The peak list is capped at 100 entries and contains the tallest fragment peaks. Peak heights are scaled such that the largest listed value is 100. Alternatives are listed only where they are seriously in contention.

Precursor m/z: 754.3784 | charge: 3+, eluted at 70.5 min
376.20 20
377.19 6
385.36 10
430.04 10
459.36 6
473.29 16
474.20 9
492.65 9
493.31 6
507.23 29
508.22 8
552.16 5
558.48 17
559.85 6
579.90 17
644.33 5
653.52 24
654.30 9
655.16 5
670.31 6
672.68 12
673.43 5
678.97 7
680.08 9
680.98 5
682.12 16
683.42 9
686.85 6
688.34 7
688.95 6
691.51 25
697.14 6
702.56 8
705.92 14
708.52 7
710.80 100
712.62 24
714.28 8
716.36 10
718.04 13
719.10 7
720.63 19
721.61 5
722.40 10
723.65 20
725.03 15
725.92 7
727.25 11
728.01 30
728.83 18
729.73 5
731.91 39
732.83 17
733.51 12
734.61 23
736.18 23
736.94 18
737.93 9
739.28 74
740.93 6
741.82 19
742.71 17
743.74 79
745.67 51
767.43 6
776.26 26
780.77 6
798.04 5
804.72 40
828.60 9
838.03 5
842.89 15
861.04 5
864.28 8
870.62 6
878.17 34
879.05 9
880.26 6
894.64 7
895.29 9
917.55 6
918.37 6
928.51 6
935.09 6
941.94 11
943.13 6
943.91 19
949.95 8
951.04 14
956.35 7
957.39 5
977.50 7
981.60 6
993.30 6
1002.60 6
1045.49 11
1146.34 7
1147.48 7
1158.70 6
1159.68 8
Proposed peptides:
1. (tmt)-VADEC(cam)IQIM(ox)GGMGFMK(tmt) (85%)
Mods: a TMT 6/10/11-plex tag on the N-terminus, carbamidomethylation on C5, oxidation on M9 and a TMT 6/10/11-plex tag on K16
Calculated mass: 2260.1130 Da
Bond coverage: 10 of 15
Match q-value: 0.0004
From protein: Very long-chain specific acyl-CoA dehydrogenase, mitochondrial (Acadvl, P50544)
Protein positions: 430-445
Organism: Mus musculus
Neutral mass: 2260.113 Da
Order not shown by the fragments: V1-E4, C5-I6, M12-G13
Fragment annotation: 710.80 (b11^2), 804.72 (b13^2), 878.17 (b14^2), 507.23 (y2), 776.26 (b12^2 or a5), 653.52 (b9^2), 376.20 (y1), 579.90 (b8^2), 682.12 (b10^2), 672.68 (y10^2 or b10-18^2), 1045.49 (b7), 508.22 (y2 13C), 956.35 (y7), 377.19 (y1 13C), 917.55 (b6), 644.33 (b4), 957.39 (y7 13C)

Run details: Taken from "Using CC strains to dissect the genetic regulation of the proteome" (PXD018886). The biological material was derived from Mus musculus. Recorded for this sample: material: liver; strain: Collaborative Cross inbred strains (mixed); mixed: 10 Collaborative Cross mice of both sexes plus pooled reference channel. Proteolysis was carried out with trypsin. Fragmentation: CID; instrument: Orbitrap Fusion Lumos. The fragment scans are low resolution (about ±0.5 m/z).